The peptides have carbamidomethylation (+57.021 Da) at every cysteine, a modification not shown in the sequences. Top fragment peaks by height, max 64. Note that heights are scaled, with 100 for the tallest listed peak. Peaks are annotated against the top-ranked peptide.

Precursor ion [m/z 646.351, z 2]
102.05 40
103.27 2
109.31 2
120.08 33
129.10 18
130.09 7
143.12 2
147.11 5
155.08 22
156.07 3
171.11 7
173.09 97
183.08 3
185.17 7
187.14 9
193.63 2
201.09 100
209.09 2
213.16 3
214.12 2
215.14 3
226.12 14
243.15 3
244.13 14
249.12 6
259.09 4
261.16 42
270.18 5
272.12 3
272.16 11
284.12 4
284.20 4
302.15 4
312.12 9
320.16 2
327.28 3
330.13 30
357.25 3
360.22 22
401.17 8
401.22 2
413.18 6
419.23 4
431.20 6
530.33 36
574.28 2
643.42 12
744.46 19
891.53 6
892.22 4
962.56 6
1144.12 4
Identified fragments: 147.11 (y1 +K); 261.16 (y2 +N); 360.22 (y3 +V); 530.33 (y5 +GL); 643.42 (y6 +I); 744.46 (y7 +T); 891.53 (y8 +F); 962.56 (y9 +A); 201.09 (b2 +AE); 330.13 (b3 +E); 401.17 (b4 +A); 129.10 (y1-H2O); 130.09 (y1-NH3); 243.15 (y2-H2O); 244.13 (y2-NH3); 183.08 (b2-H2O); 312.12 (b3-H2O); 173.09 (a2); 143.12 (internal-IG-CO); 171.11 (internal-IG); 185.17 (internal-LV-CO); 187.14 (internal-TI-CO); 213.16 (internal-LV); 214.12 (internal-VN); 215.14 (internal-TI); 249.12 (internal-FT); 259.09 (internal-EE); 270.18 (internal-GLV); 272.16 (internal-TIG); 284.20 (internal-IGL); 302.15 (internal-AFT-H2O); 320.16 (internal-AFT); 419.23 (internal-FTIG); 102.05 (immonium E); 120.08 (immonium F)
Peptide matches:
  AEEAFTIGLVNK - 99%
Modified residues: none
Matched intensity: 87%
Backbone bonds with an ion: 9 of 11
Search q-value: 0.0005
Protein match: 3-hydroxybutyryl-CoA dehydratase (HMPREF9195_00257, A0AA87TFH5)
Measured neutral mass: 1290.687 Da
Order not fixed by the main ion series: A1-E2, G8-L9

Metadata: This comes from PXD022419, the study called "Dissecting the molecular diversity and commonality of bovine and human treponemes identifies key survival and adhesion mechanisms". Sample details: material: cell pellet. Cleaved with trypsin. Analysis was carried out on Q Exactive.